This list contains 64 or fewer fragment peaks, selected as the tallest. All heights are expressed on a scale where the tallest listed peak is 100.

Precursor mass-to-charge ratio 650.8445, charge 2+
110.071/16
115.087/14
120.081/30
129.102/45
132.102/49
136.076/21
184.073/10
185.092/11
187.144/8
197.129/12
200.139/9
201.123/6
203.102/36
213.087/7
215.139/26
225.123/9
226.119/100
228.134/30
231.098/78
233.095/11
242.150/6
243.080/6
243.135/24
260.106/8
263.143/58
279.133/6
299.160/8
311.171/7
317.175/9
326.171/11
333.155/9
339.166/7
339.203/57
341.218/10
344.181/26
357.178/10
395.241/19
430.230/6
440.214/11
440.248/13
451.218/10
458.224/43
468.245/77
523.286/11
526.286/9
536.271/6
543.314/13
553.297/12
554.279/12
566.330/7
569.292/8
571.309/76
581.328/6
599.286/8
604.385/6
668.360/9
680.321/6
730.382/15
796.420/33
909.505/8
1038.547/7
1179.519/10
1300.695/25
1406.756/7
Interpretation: TELNLPQLEML (prob. 99%)
Modified residues: none; Molecular formula: C57H97N13O19S; Monoisotopic mass: 1299.6744 Da; Share of listed intensity explained: 54%; Cleavages seen: 9 of 10; From protein: Prefoldin subunit 5 (PFDN5, Q99471); Residues: 8-18; Neutral mass: 1299.674 Da; Stretches of unproven order: T1-E2
Fragment annotation:
m/z 132.102: y1+
m/z 203.102: a2+
m/z 213.087: b2-H2O+
m/z 231.098: b2+
m/z 263.143: y2+
m/z 326.171: b3-H2O+
m/z 339.166: int ELN-H2O
m/z 339.203: int LPQ
m/z 341.218: int LNL
m/z 344.181: b3+
m/z 357.178: int ELN
m/z 430.230: a4+
m/z 440.214: b4-H2O+
m/z 458.224: b4+
m/z 468.245: int PQLE
m/z 543.314: a5+
m/z 553.297: b5-H2O+
m/z 554.279: b5-NH3+
m/z 571.309: b5+
m/z 599.286: int PQLEM
m/z 668.360: b6+
m/z 730.382: y6+
m/z 796.420: b7+
m/z 909.505: b8+
m/z 1038.547: b9+

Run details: Organism(s): Homo sapiens. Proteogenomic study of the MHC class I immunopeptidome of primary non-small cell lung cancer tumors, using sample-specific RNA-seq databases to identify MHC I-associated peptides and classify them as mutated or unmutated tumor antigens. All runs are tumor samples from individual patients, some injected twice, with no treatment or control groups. Protease digestion: not performed. These spectra were measured on orbitrap.